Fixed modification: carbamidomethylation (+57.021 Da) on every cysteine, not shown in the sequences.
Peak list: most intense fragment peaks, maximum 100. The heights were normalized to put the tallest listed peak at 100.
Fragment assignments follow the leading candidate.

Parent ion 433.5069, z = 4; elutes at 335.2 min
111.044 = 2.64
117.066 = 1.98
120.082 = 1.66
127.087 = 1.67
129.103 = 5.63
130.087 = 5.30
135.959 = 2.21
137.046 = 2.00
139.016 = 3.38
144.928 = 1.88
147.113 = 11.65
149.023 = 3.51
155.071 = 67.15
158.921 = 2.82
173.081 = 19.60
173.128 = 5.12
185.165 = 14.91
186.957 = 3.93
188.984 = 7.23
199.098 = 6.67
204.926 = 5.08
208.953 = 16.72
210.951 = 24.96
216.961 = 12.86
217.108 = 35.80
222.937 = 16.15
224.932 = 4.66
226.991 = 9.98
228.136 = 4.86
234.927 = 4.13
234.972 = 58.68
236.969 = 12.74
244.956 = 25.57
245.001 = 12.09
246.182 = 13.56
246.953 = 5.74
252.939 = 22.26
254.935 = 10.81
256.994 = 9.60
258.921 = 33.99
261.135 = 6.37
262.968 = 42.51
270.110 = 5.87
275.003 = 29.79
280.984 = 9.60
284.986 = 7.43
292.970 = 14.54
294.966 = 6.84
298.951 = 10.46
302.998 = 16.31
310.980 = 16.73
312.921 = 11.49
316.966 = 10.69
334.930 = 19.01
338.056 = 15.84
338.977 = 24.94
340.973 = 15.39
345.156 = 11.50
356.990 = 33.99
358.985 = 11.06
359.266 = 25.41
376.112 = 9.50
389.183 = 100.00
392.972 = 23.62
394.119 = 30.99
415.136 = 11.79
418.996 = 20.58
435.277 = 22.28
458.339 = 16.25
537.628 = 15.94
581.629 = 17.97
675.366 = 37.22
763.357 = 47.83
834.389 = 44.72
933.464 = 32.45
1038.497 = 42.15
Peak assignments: 763.357 is b8, 834.389 is b9, 933.464 is b10, 359.266 is y3, 458.339 is y4, 246.182 is y2, 147.113 is y1, 129.103 is y1-H2O, 130.087 is y1-NH3, 117.066 is a2
Candidate: GSIVGPDLAVLNLVLVK and an aluminium ion in place of three protons (+23.958 Da), position not fixed by the fragments
Posterior probability: 40%
Could also be: anything else [60%]

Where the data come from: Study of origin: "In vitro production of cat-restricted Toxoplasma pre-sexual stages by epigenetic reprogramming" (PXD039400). Species listed for the study: Homo sapiens and Toxoplasma gondii RH. Experimental condition: strain: RH AP2XII-1 mAID / AP2XI-2 mAID; material: infected human foreskin fibroblast cells; genotype: AP2XII-1 and AP2XI-2 conditional double knockdown (auxin-inducible degron); treatment: indole-3-acetic acid (AP2 depletion); time: 48 h; medium: DMEM with 10% fetal bovine serum. Digested with trypsin. What were the spectra measured on? Q Exactive HF.